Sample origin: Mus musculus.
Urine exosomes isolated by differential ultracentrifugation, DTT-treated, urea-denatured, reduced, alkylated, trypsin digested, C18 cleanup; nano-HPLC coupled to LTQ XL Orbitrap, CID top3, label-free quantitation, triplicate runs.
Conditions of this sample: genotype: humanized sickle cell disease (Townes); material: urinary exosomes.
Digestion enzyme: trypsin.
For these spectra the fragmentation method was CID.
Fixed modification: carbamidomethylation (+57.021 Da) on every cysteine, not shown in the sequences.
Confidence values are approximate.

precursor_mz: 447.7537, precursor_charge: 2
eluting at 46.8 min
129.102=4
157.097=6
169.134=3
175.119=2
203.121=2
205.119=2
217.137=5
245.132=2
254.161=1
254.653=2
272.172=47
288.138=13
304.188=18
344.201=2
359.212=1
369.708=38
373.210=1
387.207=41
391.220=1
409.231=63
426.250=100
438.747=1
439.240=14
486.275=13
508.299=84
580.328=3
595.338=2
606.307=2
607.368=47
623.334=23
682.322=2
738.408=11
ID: (+43.01)-LMVVHPR
Match confidence: 0.90
Modifications: carbamylation on the N-terminus | Precursor error: +2.6 ppm | Explained intensity: 78% | Bonds covered: 6 of 6 | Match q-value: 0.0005 | From protein: Pro-epidermal growth factor (Egf, P01132) | Taxon: Mus musculus | Residues the ladder does not order: none
Peak labels: 129.102 is a1, 157.097 is b1, 175.119 is y1, 254.161 is y2-H2O, 254.653 is y4^2, 272.172 is y2, 288.138 is b2, 304.188 is y5^2, 359.212 is a3, 369.708 is y6^2, 387.207 is b3, 391.220 is y3-H2O, 409.231 is y3, 438.747 is prec-H2O^2, 439.240 is prec-NH3^2, 486.275 is b4, 508.299 is y4, 595.338 is a5, 607.368 is y5, 623.334 is b5, 738.408 is y6